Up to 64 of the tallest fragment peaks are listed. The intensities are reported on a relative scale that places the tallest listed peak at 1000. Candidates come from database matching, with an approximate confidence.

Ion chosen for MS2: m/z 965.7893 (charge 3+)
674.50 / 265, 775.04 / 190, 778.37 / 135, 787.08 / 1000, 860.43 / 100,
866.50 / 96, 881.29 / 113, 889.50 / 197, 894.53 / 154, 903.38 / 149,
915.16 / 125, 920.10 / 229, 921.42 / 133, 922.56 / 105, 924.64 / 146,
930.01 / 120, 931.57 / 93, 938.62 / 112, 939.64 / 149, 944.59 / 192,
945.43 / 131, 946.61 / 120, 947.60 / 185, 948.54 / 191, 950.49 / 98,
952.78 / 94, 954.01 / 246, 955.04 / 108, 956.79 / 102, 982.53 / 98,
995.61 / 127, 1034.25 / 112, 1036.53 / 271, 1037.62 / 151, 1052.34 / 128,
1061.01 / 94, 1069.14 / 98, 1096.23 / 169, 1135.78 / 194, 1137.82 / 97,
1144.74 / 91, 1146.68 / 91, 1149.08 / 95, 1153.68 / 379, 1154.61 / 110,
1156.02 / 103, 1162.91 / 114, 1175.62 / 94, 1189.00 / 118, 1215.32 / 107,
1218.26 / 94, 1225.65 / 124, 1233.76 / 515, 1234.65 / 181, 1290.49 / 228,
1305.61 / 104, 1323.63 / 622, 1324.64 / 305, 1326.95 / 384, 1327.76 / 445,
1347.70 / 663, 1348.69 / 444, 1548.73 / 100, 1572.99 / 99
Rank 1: STQIC[Carbamidomethyl]DEVDKFPQPDVFFGEYVFK
Confidence: highly likely, 90%
Mass error: -0.4 ppm
Matched intensity: 48%
Backbone bonds with an ion: 9 of 23
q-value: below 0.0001
Precursor neutral mass: 2894.346 Da
Assignments:
* 674.50 = y11^2+
* 775.04 = b13^2+
* 787.08 = y13^2+
* 889.50 = y7
* 921.42 = b16-H2O^2+
* 924.64 = y15^2+
* 1036.53 = y8
* 1037.62 = y8 isotope
* 1096.23 = y18^2+
* 1153.68 = y19^2+
* 1233.76 = y20^2+
* 1290.49 = y21^2+
* 1305.61 = b11-H2O
* 1323.63 = b11
* 1324.64 = b11 isotope
* 1347.70 = y11
* 1348.69 = y11 isotope
* 1548.73 = b13

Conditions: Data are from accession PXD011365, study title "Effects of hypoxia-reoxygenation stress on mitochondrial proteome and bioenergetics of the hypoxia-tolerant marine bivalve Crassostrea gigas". The biological material was derived from Magallana gigas. The sample: material: gill mitochondria; extract: phosphoprotein-enriched mitochondrial proteins. Digestion: trypsin. Low-resolution MS/MS; allow 0.5 m/z on fragment masses.